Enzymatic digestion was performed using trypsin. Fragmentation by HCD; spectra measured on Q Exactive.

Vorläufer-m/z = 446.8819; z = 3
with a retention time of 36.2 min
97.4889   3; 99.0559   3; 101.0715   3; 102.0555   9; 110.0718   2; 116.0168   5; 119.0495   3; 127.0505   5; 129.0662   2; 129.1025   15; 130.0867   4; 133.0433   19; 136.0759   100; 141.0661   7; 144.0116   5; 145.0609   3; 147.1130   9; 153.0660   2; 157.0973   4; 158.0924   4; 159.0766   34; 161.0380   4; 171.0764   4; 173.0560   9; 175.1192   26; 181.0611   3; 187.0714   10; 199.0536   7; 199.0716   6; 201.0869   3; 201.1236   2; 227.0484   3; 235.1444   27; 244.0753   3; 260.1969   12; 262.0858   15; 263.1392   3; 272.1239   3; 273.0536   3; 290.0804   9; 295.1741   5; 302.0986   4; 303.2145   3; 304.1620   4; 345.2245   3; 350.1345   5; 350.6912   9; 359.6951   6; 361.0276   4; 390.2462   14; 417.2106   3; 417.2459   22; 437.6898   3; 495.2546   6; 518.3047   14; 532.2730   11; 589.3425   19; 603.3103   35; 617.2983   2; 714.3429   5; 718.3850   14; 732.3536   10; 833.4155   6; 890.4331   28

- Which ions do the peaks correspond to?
  - 175.12: y1
- 303.21: y2
- 390.25: y3
- 518.30: y4
- 589.34: y5
- 295.17: y5²⁺
- 718.39: y6
- 359.70: y6²⁺
- 833.42: y7
- 417.21: y7²⁺
- 890.43: y8
- 495.25: y9²⁺
- 187.07: b2
- 350.13: b3
- 158.09: y1-NH3
- 350.69: y6-H2O²⁺
- 159.08: a2
- 129.10: internal-VG-CO
- 145.06: internal-GD-CO
- 157.10: internal-VG
- 173.06: internal-GD
- 201.09: internal-EA
- 235.14: internal-YV-CO
- 263.14: internal-YV
- 272.12: internal-VGD
- 302.10: internal-GDE
- 101.07: Q immonium
- 102.06: E immonium
- 136.08: Y immonium

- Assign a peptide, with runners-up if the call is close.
  1. DAYVGDEAQSKR [0.99]

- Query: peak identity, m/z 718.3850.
  The signal at m/z 718.3850 corresponds to y6, namely the last 6 residues (EAQSKR), charge 1+.

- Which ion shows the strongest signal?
  m/z 136.0759 represents Y immonium, namely the immonium ion of tyrosine.

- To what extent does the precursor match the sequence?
  The calculated m/z equals 446.8810; accordingly, the error equals +2.0 ppm.

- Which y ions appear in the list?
  y1, y2, y3, y4, y5, y6, y7, y8 and y9.